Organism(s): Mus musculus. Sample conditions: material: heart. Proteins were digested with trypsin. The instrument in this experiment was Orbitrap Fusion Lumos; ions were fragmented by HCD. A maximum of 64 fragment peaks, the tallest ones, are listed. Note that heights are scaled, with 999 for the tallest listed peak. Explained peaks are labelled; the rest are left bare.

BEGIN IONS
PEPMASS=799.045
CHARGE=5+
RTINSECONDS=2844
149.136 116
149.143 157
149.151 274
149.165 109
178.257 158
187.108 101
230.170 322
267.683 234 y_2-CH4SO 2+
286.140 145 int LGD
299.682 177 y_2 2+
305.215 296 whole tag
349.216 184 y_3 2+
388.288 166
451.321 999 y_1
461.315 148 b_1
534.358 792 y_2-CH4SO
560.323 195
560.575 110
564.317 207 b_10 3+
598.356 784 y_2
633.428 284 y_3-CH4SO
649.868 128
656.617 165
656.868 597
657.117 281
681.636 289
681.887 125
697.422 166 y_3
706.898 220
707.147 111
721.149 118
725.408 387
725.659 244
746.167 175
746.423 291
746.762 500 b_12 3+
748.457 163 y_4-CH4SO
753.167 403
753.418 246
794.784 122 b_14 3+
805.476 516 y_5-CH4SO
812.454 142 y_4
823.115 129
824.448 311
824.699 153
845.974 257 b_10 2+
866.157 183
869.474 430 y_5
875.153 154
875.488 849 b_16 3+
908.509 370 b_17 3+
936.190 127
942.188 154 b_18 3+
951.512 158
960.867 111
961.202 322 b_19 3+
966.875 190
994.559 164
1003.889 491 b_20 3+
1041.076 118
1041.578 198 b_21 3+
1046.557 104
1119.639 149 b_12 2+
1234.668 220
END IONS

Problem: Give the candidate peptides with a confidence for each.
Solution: [+304.2071]-RPQPSGSK[+304.2071]EDK[+304.2071]DGSLEVTGQLGDVM[+15.9949]K[+304.2071] (confident)

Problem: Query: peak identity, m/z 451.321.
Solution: The peak at m/z 451.321 is y_1: the last residue (K), charge 1+.